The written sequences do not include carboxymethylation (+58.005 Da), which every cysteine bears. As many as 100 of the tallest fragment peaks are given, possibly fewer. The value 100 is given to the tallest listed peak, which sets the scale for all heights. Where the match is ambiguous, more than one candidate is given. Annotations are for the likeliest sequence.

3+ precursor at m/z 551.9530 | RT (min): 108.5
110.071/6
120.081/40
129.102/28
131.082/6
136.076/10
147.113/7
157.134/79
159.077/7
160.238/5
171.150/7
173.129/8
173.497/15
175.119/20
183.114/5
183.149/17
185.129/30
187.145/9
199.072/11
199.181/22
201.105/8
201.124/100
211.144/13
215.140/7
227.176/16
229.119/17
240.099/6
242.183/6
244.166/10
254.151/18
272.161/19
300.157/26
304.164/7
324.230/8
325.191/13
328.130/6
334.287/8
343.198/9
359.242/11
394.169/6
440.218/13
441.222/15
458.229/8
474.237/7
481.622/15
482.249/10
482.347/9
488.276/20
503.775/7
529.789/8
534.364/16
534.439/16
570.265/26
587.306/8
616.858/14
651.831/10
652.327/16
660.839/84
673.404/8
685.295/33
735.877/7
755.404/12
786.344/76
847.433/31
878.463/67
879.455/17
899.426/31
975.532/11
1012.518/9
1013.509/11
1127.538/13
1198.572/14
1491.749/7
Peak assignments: a(2) 157.134, y(6) 786.344, y(5) 685.295, y(7) 899.426, b(2) 185.129, int IAD 300.157, y(4) 570.265, y(1) 175.119, b(3) 272.161, b(3)-H2O 254.151, y(3) 441.222, y(10) 1198.572, b(4)-H2O 325.191, y(9) 1127.538, a(3) 244.166, y(8) 1012.518, b(4) 343.198, y(2) 304.164, Imm-H 110.071
Likeliest peptide: ALSAIADLLTN[Deamidated]EHER, probability 99%
Mods: deamidation on N11
Theoretical neutral mass: 1652.8370 Da
Explained intensity: 35%
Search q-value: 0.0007
Protein: Catenin delta-1 (CTNND1, O60716)

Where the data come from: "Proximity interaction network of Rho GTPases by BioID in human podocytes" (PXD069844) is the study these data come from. The sample was sourced from Homo sapiens. The sample: material: immortalized podocytes, streptavidin pulldown; treatment: BioID bait Cdc42; genotype: wild type. The proteins were cleaved with trypsin. The instrument was Orbitrap Fusion.